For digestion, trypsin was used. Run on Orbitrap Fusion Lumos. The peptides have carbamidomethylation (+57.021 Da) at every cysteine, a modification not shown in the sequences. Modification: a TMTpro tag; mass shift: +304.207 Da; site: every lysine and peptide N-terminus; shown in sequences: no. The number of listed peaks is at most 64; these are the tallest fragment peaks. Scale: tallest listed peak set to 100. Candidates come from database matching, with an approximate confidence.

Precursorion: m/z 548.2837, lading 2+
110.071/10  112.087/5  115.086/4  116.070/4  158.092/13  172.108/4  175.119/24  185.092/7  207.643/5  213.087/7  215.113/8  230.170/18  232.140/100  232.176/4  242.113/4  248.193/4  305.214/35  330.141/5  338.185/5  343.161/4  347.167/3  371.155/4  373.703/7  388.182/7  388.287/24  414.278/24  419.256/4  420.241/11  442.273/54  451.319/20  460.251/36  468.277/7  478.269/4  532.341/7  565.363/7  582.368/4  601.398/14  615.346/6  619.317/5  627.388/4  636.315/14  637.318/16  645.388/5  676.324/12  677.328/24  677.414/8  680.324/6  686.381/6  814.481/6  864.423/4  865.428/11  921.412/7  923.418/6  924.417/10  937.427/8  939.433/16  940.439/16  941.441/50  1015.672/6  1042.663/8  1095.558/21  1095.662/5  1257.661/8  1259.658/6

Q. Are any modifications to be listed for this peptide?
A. None to report.

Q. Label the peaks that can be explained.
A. immonium R-17 (112.087), y1-17 (158.092), y1 (175.119), y2-17 (215.113), y2 (232.140), whole tag (305.214), y3-17 (330.141), y3 (347.167), b1 (420.241), y4 (460.251), b3 (636.315), y6 (676.324), b5 (864.423), precursor (1095.558)

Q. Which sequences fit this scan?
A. DTDLDGR [0.99]

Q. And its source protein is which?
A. Cartilage oligomeric matrix protein (Comp, Q9R0G6), residues 359 to 365 (other genes whose proteins hold it: 1).

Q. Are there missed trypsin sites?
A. None present.